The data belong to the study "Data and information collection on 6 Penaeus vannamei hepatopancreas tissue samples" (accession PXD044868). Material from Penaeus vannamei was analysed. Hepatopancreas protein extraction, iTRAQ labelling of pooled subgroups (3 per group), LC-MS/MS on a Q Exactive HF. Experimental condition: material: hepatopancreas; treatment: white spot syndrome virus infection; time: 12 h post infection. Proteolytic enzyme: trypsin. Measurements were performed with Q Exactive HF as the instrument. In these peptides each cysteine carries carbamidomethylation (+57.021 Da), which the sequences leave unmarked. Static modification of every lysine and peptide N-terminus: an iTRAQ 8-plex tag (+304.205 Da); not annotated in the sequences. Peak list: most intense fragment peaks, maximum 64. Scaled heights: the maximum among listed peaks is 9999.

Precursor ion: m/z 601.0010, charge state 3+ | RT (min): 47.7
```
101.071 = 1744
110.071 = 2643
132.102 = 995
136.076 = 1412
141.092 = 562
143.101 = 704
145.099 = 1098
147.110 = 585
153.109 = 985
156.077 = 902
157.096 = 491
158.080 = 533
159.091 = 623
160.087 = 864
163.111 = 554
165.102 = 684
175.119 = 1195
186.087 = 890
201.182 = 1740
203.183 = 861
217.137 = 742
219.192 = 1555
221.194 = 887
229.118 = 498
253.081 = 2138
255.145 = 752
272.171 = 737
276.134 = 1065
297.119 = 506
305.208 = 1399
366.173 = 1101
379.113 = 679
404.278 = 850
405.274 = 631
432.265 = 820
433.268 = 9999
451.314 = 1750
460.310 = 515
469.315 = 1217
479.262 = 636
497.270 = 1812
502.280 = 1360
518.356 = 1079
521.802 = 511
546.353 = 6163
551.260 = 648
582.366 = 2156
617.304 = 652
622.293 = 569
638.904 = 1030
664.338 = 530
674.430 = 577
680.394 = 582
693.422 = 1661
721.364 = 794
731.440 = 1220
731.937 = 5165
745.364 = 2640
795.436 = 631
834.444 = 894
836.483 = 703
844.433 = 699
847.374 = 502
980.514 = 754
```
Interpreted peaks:
101.071,imm. Q
110.071,imm. H
132.102,y1+
405.274,a1+
433.268,b1+
479.262,y4-H2O+
497.270,y4+
518.356,a2+
546.353,b2+
693.422,b3+
795.436,y7+
980.514,y9+
Possible sequences:
1. QIFQGQGQIHDLI: 0.99
Modifications: only the fixed ones
Theoretical neutral mass: 1799.9837 Da
Precursor error: -1.4 ppm
Explained intensity: 35%
Cleavages seen: 7 of 12
Protein match: Lectin, mannose-binding, 1 (C7M84_019072, A0A423SFQ4)
Position in protein: 310-322
Taxon: Penaeus vannamei
Measured neutral mass: 1799.981 Da